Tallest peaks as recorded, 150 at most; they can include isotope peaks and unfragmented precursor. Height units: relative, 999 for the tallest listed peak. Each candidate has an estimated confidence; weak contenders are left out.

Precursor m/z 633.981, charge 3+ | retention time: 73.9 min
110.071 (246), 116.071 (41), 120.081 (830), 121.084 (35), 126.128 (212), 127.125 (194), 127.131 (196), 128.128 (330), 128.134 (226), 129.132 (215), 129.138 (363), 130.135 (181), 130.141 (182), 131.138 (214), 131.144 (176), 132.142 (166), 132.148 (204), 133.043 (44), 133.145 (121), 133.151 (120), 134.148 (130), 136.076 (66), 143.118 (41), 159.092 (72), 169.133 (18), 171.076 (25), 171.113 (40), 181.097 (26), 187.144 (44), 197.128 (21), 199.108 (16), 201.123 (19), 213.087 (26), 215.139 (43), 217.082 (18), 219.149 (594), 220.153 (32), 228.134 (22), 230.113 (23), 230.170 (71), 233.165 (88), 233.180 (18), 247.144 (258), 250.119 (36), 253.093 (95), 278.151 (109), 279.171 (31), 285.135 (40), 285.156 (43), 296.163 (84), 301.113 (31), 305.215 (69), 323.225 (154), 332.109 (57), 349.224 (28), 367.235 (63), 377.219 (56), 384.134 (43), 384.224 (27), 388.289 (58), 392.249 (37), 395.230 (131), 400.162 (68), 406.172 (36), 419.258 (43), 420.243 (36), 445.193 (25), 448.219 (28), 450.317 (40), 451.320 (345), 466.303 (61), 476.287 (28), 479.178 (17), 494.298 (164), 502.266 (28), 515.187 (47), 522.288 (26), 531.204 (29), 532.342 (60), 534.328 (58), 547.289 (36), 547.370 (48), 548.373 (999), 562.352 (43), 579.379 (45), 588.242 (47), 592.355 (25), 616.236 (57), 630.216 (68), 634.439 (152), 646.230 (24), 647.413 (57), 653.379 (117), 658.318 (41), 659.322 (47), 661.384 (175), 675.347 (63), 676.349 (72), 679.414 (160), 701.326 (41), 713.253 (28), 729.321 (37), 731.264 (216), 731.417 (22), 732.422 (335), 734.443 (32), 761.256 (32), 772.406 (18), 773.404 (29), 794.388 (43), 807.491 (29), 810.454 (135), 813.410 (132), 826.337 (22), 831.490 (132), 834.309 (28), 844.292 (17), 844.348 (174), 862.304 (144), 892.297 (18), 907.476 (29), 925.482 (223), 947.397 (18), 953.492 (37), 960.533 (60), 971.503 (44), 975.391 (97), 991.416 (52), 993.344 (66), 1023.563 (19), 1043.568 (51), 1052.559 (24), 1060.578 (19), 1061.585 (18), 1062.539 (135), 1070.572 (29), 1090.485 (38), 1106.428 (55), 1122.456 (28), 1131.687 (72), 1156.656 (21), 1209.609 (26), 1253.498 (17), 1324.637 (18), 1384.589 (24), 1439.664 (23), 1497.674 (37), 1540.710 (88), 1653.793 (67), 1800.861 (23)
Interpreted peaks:
mz,ion
451.32,y1
548.37,y2
679.41,y3
810.45,y4
925.48,y5
1062.54,y6
1209.61,y7
1324.64,y8
1439.66,y9
1540.71,y10
1653.79,y11
1800.86,y12
247.14,b2
1090.49,b9
907.48,y5-H2O
219.15,a2
187.14,IT-CO internal
197.13,IT-H2O internal
215.14,IT internal
217.08,TD internal
253.09,HD internal
285.14,FH internal
332.11,TDD internal
384.13,HDM internal
400.16,DFH internal
445.19,ITDD internal
479.18,TDDF internal
515.19,DDFH internal
531.20,FHDM internal
110.07,imm. H
120.08,imm. F
305.22,tag ion
126.13,tag reporter
127.13,tag reporter
127.13,tag reporter
128.13,tag reporter
128.13,tag reporter
129.13,tag reporter
129.14,tag reporter
130.14,tag reporter
130.14,tag reporter
131.14,tag reporter
131.14,tag reporter
132.14,tag reporter
132.15,tag reporter
133.15,tag reporter
133.15,tag reporter
134.15,tag reporter
121.08,imm. F M+1
220.15,a2 M+1
Likeliest peptide: VFITDDFHDMMPK[TMTpro]
Confidence: very strong, 99%
PTMs: a TMTpro tag on K13; Elemental formula: C80[13C]7H131N17[15N]2O24S2; Calculated monoisotopic mass: 1898.9231 Da; Explained intensity: 59%; Organism: Rattus norvegicus; Residues whose order the peaks leave open: none

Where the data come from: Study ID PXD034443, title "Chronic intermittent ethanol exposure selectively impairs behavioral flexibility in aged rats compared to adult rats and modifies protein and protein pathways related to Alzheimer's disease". Source species: Rattus norvegicus. Sample details: material: hippocampus; time: young adult (8 weeks old at start); tmt mix: ethanol gavage and water gavage rats; fraction: 23. Proteins were proteolysed with trypsin. These spectra were measured on Q Exactive HF.